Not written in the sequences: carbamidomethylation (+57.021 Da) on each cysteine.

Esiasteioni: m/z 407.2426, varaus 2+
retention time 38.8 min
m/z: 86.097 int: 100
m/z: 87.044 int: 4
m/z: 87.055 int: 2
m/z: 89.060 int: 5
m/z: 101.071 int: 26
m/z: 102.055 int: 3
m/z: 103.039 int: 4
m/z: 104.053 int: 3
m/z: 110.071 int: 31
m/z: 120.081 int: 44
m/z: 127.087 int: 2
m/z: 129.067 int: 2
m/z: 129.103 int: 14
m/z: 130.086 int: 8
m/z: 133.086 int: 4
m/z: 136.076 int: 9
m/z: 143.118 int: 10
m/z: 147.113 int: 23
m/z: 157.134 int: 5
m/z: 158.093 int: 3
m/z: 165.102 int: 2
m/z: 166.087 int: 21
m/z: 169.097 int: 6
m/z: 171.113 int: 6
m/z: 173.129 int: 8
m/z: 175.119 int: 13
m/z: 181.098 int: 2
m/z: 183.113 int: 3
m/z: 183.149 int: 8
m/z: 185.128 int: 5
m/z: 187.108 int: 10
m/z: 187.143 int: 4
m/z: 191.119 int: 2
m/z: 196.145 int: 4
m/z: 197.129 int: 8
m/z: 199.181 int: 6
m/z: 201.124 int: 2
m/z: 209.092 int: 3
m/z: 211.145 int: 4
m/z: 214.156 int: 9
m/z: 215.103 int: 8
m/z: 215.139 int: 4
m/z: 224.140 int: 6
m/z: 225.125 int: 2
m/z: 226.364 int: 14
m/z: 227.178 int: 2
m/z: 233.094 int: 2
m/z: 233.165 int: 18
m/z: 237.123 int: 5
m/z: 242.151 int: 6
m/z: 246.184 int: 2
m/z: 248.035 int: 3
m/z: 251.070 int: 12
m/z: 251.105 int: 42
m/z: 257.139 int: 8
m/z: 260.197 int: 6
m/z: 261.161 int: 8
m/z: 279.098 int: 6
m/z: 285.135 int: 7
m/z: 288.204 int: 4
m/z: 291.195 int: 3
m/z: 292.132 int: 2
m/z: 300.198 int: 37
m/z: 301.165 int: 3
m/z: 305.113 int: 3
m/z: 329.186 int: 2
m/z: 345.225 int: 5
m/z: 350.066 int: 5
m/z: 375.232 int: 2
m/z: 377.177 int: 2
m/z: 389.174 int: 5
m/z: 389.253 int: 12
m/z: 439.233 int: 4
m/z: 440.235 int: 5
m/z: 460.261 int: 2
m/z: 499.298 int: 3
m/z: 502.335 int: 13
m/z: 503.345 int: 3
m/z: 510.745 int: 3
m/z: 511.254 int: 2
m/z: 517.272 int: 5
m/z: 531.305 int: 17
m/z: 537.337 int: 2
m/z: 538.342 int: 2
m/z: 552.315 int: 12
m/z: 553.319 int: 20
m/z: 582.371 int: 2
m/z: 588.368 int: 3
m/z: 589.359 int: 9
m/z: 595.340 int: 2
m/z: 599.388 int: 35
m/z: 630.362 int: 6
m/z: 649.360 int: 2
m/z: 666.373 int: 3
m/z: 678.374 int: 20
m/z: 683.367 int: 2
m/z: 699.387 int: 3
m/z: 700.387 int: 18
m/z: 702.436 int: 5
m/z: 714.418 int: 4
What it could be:
1) VDPLTLR | 0.90
Elemental formula: C36H64N10O11; Calculated monoisotopic mass: 812.4756 Da; Error: -6.1 ppm; Bonds covered: 6 of 6; From protein: Caspase recruitment domain-containing protein 10 (CARD10, Q9BWT7); Residues: 750-756; Residues the ladder does not order: none
Peak annotations:
y1: 175.119
y2: 288.204
y3: 389.253
y4: 502.335
y5: 599.388
y5++: 300.198
y6: 714.418
b2: 215.103
y1-NH3: 158.093
y5-H2O++: 291.195
a2: 187.108
imm(L/I): 86.097

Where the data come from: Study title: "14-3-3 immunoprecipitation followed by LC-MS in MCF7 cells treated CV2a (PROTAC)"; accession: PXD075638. Sampled organism(s): Homo sapiens. The sample: strain: MCF7; material: cells; extract: pan-14-3-3 immunoprecipitation. The sample was digested using trypsin. Note that the data were acquired on Orbitrap Exploris 480 with HCD fragmentation.